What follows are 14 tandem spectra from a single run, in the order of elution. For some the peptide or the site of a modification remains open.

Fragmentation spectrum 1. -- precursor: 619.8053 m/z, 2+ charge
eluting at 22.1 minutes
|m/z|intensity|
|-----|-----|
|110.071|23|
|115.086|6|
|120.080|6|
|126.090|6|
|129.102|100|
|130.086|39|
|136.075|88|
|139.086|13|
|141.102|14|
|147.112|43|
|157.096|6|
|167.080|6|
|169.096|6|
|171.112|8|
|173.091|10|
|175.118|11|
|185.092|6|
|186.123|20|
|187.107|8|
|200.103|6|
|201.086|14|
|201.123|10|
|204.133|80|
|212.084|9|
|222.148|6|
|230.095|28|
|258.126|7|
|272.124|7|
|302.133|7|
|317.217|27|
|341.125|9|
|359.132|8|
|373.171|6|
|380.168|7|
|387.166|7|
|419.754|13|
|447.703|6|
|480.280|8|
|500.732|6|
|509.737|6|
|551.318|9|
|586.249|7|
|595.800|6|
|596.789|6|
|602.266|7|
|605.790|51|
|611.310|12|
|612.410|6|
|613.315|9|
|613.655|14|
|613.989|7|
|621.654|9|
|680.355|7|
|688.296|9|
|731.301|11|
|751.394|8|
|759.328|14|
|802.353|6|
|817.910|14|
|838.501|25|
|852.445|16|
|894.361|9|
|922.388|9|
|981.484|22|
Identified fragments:
ion	m/z
y1	147.112
y2	204.133
y3	317.217
y4	480.280
y5	551.318
y6	680.355
y7	751.394
y8	852.445
b3	387.166
b6	688.296
b7	759.328
b7^2	380.168
b8	922.388
y1-18	129.102
y1-17	130.086
y2-18	186.123
y2-17	187.107
b2-18	258.126
b9-17^2	509.737
int AEA	272.124
int TAE	302.133
int TAEA	373.171
imm. Y	136.075
Candidate sequences:
  M[Oxidation]KE[Dehydrated]TAEAYLGK, 85%

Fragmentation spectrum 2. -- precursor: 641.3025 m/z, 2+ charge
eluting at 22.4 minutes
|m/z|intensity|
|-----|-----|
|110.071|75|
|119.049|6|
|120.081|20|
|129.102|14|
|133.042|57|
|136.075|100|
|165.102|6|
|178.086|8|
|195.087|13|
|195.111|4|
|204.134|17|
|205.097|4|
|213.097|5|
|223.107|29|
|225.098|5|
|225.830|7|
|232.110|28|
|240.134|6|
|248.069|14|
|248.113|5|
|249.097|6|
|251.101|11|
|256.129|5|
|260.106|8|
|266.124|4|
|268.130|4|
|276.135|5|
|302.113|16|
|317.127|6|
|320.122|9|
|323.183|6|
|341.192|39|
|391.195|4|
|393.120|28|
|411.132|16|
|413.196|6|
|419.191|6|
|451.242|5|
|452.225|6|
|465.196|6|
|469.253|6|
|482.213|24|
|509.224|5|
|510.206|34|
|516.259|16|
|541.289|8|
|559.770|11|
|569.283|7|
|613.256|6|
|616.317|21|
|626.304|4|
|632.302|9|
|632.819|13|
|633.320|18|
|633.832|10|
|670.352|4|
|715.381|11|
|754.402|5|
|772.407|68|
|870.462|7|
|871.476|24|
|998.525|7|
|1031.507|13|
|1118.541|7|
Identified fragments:
ion	m/z
y2	204.134
y3	341.192
y4	469.253
y5	616.317
y6	715.381
y7	772.407
y8	871.476
y9	1031.507
y9^2	516.259
y10	1118.541
y10^2	559.770
b2	251.101
b3	411.132
b4	510.206
y1-18	129.102
y3-18	323.183
y4-18	451.242
y4-17	452.225
b3-18	393.120
a2	223.107
precursor-18^2	632.302
int HG	195.087
int C[Carbamidomethyl]V-28	232.110
int SC[Carbamidomethyl]	248.069
int C[Carbamidomethyl]V	260.106
int QH	266.124
int FQ	276.135
int C[Carbamidomethyl]VG	317.127
imm. H	110.071
imm. F	120.081
imm. C(cam)	133.042
imm. Y	136.075
Candidate sequences:
  YSC[Carbamidomethyl]VGVFQHGK, 99%

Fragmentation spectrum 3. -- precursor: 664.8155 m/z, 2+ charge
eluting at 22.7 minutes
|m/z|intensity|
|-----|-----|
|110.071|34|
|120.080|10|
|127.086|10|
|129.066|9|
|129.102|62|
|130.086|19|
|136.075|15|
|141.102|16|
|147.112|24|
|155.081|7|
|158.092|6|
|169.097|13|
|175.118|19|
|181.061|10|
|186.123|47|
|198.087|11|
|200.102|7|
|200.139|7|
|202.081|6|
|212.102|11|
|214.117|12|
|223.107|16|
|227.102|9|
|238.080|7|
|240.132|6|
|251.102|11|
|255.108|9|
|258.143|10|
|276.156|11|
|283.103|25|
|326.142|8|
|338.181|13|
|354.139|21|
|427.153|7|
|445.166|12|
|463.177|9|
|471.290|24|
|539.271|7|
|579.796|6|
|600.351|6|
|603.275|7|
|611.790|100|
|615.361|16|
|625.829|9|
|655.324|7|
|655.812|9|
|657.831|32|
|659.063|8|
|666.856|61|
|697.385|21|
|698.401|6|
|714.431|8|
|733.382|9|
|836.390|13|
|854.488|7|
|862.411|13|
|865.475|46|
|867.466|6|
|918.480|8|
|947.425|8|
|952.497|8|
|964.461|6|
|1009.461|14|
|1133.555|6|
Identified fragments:
ion	m/z
y1	147.112
y2	276.156
y7	862.411
b4	283.103
b5	354.139
y1-18	129.102
y1-17	130.086
y2-18	258.143
a3	198.087
a4	255.108
a5	326.142
precursor-18^2	655.812
Candidate sequences:
  [Glu->pyro-Glu]-EGGGAIEEEAKEK, 70%

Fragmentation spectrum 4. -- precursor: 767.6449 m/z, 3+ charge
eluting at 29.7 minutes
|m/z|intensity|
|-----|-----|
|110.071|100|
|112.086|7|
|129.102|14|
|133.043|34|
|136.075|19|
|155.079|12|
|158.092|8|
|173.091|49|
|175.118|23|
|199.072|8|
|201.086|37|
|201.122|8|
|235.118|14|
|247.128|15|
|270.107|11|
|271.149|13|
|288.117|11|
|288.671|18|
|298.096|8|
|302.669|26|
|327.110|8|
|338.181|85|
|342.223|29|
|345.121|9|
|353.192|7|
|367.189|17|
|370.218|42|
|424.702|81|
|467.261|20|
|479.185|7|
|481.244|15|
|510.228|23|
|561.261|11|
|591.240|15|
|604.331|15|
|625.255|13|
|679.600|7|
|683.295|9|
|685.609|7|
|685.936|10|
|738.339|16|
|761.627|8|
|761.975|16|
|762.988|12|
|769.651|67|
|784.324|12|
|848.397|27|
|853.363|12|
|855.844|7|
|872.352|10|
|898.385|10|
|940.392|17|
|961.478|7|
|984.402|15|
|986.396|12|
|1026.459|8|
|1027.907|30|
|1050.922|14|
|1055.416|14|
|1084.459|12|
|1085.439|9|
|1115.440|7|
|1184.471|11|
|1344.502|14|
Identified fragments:
ion	m/z
y2	247.128
y5	591.240
y8	872.352
y9	986.396
y10	1115.440
y18^2	1050.922
b2	201.086
b3	288.117
b9	1026.459
b15^2	855.844
b18^2	1027.907
b19^2	1084.459
b3-18	270.107
a2	173.091
precursor-17^3	761.975
int PSC[Carbamidomethyl]-18	327.110
int PSC[Carbamidomethyl]	345.121
imm. H	110.071
imm. C(cam)	133.043
Candidate sequences:
  AESLIHC[Carbamidomethyl]SQC[Carbamidomethyl]ENSGHPSC[Carbamidomethyl]LD, 90%

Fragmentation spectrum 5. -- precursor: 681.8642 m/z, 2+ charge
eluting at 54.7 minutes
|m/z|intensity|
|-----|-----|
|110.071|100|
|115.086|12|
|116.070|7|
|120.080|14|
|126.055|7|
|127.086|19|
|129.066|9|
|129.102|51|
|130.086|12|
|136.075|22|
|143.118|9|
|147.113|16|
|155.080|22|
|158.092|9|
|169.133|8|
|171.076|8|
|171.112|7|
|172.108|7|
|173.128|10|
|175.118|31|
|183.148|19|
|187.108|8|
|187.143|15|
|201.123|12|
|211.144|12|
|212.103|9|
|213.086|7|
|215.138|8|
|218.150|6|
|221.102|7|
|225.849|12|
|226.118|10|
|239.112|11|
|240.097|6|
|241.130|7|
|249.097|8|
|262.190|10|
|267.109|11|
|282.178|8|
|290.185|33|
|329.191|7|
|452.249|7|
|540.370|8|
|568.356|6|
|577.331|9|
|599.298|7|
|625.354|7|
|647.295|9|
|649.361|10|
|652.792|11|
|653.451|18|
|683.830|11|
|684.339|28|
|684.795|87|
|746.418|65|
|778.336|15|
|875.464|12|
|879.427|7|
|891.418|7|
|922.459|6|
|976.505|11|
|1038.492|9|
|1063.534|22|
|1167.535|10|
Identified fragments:
ion	m/z
y1	175.118
y5	649.361
y6	746.418
y7	875.464
y8	976.505
y9	1063.534
b2	187.108
y1-17	158.092
b3-18	282.178
b6-18	599.298
imm. Y	136.075
Candidate sequences:
  VSISTEPPTYLR, 99%

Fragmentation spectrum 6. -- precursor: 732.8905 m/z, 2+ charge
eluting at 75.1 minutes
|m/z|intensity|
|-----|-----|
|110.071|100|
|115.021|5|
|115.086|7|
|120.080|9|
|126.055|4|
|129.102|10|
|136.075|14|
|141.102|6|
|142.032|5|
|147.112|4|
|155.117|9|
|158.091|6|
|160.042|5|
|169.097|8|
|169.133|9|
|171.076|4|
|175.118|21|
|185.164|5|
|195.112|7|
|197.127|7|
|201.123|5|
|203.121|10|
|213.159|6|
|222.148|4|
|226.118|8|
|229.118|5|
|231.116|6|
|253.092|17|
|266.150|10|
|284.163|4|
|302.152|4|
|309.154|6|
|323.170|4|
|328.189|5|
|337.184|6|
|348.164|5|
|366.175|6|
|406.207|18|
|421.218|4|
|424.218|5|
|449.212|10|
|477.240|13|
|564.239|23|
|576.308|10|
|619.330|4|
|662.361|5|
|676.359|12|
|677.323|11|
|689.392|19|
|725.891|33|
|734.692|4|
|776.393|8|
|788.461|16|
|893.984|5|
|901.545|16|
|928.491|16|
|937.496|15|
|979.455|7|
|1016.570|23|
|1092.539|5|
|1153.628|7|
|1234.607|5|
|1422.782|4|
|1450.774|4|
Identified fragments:
ion	m/z
y1	175.118
y5	477.240
y6	576.308
y7	689.392
y8	788.461
y9	901.545
y10	1016.570
y11	1153.628
b4	449.212
b5	564.239
b6	677.323
b7	776.393
y1-17	158.091
a2	171.076
a3	284.163
a4	421.218
int IV-28	185.164
int DI-28	201.123
int IV	213.159
int DI	229.118
int HD	253.092
int IHD	366.175
imm. H	110.071
Candidate sequences:
  SQ[Ammonia-loss]IHDIVLVGGSTR, 70%

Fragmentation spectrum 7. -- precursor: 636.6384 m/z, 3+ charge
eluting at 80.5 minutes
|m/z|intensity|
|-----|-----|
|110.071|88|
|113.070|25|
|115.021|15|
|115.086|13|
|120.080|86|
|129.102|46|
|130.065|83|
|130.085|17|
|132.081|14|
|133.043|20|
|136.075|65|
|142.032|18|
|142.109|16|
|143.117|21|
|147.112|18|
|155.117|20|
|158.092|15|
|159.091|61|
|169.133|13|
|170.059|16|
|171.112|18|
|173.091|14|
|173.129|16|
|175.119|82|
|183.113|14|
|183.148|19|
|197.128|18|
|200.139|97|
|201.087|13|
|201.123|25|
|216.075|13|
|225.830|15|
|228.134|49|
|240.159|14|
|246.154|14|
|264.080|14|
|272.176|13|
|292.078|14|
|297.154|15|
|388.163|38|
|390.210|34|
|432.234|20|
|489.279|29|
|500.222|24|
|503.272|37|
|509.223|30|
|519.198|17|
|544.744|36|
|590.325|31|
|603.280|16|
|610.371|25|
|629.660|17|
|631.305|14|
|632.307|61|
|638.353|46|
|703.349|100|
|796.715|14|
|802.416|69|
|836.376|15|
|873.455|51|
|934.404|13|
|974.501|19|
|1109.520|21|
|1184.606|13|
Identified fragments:
ion	m/z
y1	175.119
y2	246.154
y3	432.234
y4	503.272
y5	632.307
y6	703.349
y7	802.416
y8	873.455
y9	974.501
b2	228.134
b3	388.163
b4	519.198
b8	934.404
y1-17	158.092
a2	200.139
imm. C(cam)	133.043
imm. W	159.091
Candidate sequences:
  [Carbamidomethyl]-AVC[Carbamidomethyl]MLSNTTAVAEAWAR, 70%

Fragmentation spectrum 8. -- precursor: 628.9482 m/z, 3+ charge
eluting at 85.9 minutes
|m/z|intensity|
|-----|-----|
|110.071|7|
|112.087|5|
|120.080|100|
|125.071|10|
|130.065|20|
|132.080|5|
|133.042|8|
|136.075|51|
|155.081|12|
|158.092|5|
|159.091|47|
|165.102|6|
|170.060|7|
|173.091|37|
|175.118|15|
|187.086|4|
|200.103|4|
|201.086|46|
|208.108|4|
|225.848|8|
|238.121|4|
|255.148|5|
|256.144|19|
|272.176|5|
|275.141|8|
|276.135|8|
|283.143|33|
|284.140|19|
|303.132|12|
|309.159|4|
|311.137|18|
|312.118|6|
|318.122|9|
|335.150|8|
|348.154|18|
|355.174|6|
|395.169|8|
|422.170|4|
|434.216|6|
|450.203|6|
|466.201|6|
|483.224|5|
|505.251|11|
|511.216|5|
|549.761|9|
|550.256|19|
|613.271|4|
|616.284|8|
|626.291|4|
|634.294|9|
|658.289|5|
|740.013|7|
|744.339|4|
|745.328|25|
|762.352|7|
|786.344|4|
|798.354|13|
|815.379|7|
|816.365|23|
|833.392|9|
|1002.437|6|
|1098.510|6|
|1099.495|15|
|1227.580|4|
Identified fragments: none made
Candidate sequences: unassigned

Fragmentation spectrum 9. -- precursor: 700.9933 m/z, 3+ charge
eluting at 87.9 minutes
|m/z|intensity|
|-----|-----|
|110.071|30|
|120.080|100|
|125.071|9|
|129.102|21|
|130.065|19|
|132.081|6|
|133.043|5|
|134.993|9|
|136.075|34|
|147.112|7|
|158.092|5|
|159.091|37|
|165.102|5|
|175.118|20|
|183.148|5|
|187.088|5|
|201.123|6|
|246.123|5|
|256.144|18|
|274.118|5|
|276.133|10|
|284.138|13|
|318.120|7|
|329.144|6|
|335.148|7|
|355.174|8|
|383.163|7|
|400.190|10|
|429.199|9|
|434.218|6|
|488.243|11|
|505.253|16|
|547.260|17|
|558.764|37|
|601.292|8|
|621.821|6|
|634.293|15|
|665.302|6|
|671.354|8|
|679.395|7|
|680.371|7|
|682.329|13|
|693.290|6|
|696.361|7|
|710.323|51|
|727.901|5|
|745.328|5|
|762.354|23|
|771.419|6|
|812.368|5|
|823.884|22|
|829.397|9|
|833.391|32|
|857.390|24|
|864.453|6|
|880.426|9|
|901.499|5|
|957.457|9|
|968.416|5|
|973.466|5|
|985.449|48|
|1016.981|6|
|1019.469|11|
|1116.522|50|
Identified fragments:
ion	m/z
y1	175.118
y2	335.148
y3	434.218
y4	505.253
y5	634.293
y6	762.354
y7	833.391
y8	1019.469
y9	1116.522
y9^2	558.764
b3	400.190
b4	547.260
b5	710.323
b6	857.390
b6^2	429.199
b7	985.449
y1-17	158.092
y2-17	318.120
y6-17	745.328
b3-17	383.163
b5-17	693.290
b7-17	968.416
a5	682.329
a6	829.397
a7	957.457
int PW-28	256.144
int FQ	276.133
int PW	284.138
int AQE	329.144
int PWA	355.174
imm. F	120.080
imm. C(cam)	133.043
imm. Y	136.075
imm. W	159.091
Candidate sequences:
  [Carbamyl]-RAEFYFQPWAQEAVC[Carbamidomethyl]R, 85%

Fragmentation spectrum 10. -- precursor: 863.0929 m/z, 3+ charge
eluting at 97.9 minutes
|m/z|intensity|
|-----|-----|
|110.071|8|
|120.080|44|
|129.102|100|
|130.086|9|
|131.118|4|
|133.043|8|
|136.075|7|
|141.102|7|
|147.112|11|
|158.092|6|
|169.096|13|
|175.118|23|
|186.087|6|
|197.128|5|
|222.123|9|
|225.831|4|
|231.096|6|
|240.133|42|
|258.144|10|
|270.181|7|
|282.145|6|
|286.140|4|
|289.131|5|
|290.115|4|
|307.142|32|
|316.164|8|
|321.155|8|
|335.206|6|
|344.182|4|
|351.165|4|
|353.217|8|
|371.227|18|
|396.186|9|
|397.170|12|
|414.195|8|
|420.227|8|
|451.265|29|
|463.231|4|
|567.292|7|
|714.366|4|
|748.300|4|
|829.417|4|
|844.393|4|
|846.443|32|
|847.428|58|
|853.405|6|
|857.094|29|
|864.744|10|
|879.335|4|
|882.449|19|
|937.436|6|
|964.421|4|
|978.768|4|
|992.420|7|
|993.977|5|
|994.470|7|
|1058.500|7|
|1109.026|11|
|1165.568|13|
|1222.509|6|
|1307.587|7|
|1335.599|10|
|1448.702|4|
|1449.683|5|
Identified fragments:
ion	m/z
y1	147.112
y2	307.142
y3	420.227
y4	567.292
y5	714.366
y7	882.449
y14^2	937.436
y15^2	993.977
y16^2	1058.500
y17^2	1109.026
y18^2	1165.568
b2	258.144
b3	371.227
b13^2	853.405
y1-18	129.102
y1-17	130.086
y2-18	289.131
y2-17	290.115
y11-17	1449.683
b2-18	240.133
b3-18	353.217
precursor-18^3	857.094
int PAF	316.164
int LTE	344.182
int PAFF	463.231
imm. H	110.071
imm. F	120.080
imm. C(cam)	133.043
imm. Y	136.075
Candidate sequences:
  EKLTELMFEH[Carbamidomethyl]YNIPAFFLC[Carbamidomethyl]K, 35%
  EKLTELM[Carbamidomethyl]FEHYNIPAFFLC[Carbamidomethyl]K, 30%
  EKLTELMFE[Carbamidomethyl]HYNIPAFFLC[Carbamidomethyl]K, 10%

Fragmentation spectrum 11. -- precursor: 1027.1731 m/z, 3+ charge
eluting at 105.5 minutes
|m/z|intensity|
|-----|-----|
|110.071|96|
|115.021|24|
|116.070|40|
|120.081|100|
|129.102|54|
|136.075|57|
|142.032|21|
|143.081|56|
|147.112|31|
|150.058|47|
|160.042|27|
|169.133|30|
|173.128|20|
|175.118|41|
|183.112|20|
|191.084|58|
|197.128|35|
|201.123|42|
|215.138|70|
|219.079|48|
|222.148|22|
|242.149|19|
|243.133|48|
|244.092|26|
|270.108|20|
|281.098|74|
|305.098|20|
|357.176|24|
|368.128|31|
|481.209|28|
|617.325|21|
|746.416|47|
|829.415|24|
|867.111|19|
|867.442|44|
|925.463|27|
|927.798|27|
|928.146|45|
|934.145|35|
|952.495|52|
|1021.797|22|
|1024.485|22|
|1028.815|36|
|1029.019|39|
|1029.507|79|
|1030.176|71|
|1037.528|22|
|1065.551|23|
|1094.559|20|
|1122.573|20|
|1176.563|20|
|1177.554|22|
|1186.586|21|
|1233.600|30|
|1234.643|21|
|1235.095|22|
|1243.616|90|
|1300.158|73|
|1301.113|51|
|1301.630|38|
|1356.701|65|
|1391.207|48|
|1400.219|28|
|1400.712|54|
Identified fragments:
ion	m/z
y1	150.058
y2	281.098
y3	368.128
y4	481.209
b2	243.133
b17^2	952.495
b23^2	1243.616
b24^2	1300.158
b25^2	1356.701
b26^2	1400.219
b23-17^2	1235.095
b26-18^2	1391.207
a2	215.138
int IQD	357.176
imm. H	110.071
b26^2 iso1	1400.712
Candidate sequences:
  EIIQDVTLHDLDVANARPQGGQDILSMM, 90%

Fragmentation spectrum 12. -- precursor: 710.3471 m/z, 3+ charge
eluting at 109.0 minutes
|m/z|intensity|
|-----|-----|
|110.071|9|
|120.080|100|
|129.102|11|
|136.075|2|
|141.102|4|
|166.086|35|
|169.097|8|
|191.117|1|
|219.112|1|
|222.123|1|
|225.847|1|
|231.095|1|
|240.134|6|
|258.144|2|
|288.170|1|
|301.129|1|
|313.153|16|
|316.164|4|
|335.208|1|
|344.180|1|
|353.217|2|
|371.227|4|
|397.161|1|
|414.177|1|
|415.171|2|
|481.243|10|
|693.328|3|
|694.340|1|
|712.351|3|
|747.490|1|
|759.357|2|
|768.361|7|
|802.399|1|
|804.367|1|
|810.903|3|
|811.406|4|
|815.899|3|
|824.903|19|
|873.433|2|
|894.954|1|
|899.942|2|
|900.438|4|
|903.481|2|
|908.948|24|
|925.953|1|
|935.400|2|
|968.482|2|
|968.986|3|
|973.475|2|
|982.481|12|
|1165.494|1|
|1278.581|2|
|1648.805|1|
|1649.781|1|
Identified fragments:
ion	m/z
y1	166.086
y2	313.153
y4	481.243
b2	258.144
b3	371.227
b12^2	768.361
b13	1648.805
b13^2	824.903
b14^2	873.433
b15^2	908.948
b16^2	982.481
b2-18	240.134
b3-18	353.217
b12-18^2	759.357
b13-18^2	815.899
b15-18^2	899.942
b15-17^2	900.438
b16-18^2	973.475
int PA-28	141.102
int PA	169.097
int AF-28	191.117
int AF	219.112
int TE	231.095
int HY	301.129
int PAF	316.164
int LTE	344.180
int FEH	414.177
int HYN	415.171
imm. H	110.071
imm. F	120.080
imm. Y	136.075
Candidate sequences:
  EKLTELMFEHYNIPAFF, 90%

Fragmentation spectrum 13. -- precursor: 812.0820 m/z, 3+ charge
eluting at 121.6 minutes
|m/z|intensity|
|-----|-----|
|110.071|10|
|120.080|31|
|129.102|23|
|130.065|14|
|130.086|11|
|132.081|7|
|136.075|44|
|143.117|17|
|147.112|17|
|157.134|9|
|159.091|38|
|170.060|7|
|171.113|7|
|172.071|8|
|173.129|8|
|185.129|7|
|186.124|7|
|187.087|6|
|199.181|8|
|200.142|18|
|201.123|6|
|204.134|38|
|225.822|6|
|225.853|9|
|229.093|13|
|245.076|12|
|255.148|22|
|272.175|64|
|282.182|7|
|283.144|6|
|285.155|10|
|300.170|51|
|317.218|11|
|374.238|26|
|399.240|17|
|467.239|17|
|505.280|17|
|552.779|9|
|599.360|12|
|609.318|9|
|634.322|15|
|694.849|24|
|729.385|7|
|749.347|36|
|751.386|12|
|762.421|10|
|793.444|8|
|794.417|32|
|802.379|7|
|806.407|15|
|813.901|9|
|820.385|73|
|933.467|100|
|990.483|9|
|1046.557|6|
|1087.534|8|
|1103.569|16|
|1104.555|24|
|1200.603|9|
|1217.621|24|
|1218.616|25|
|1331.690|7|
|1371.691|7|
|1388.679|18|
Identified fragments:
ion	m/z
y1	147.112
y2	204.134
y3	317.218
y4	374.238
y5	505.280
y6	634.322
y7	749.347
y8	820.385
y9	933.467
y9^2	467.239
y10	1046.557
y11	1103.569
y12^2	609.318
b2	300.170
b3	399.240
b5	599.360
b6	762.421
b9	1104.555
b10	1217.621
b11	1331.690
b12	1388.679
y1-18	129.102
y1-17	130.086
y2-18	186.124
y8-18	802.379
b9-17	1087.534
b10-17	1200.603
b12-17	1371.691
a2	272.175
precursor-17^3	806.407
int GI-28	143.117
int LA-28	157.134
int GI	171.113
int NG	172.071
int SL-28	173.129
int LA	185.129
int SL	201.123
int NN	229.093
int DE	245.076
int LNG	285.155
imm. Y	136.075
imm. W	159.091
b10 iso1	1218.616
Candidate sequences:
  WLVSLYNNNLNGILADEMGLGK, 99%

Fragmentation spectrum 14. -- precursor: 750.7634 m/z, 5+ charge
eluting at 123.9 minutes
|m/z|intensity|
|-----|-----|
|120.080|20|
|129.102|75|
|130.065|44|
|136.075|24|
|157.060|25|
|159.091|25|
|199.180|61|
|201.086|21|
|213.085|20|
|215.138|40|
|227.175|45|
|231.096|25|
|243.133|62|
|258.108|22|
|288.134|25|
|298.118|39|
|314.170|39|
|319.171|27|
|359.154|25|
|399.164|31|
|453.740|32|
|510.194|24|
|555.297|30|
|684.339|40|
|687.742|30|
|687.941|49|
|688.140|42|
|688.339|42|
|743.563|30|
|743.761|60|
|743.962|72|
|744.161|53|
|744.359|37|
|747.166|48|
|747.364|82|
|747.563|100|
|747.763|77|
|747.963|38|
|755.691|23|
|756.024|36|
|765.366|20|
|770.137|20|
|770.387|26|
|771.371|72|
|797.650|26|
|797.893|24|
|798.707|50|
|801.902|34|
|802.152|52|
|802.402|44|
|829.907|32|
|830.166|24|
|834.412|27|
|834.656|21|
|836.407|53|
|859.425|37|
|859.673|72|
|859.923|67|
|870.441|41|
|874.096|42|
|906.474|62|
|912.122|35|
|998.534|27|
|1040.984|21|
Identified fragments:
ion	m/z
y3	319.171
y5	555.297
y6	684.339
y7	771.371
y8	870.441
y9	998.534
y17^2	1040.984
y19^3	755.691
y20^3	798.707
y21^3	836.407
y22^3	874.096
y29^5	687.742
b2-18	298.118
b3-18	399.164
a2	288.134
precursor-18^5	747.166
precursor-17^5	747.364
int LEA	314.170
int TEQ	359.154
imm. Y	136.075
imm. W	159.091
y29^5 iso1	687.941
y29^5 iso2	688.140
y29^5 iso3	688.339
precursor-17^5 iso1	747.563
precursor-17^5 iso2	747.763
precursor-17^5 iso3	747.963
y19^3 iso1	756.024
Candidate sequences:
  EWTEQETLLLLEALEMYKDDWN[Deamidated]KVSEHVGSR, 65%
  EWTEQETLLLLEALEMYKDDWNKVSEHVGSR isolated at M+1, 10%

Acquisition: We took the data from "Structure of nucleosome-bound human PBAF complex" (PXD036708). In terms of species, the sample is from Homo sapiens. Proteins were proteolysed with trypsin. Spectra were acquired by HCD fragmentation; the instrument was Q Exactive.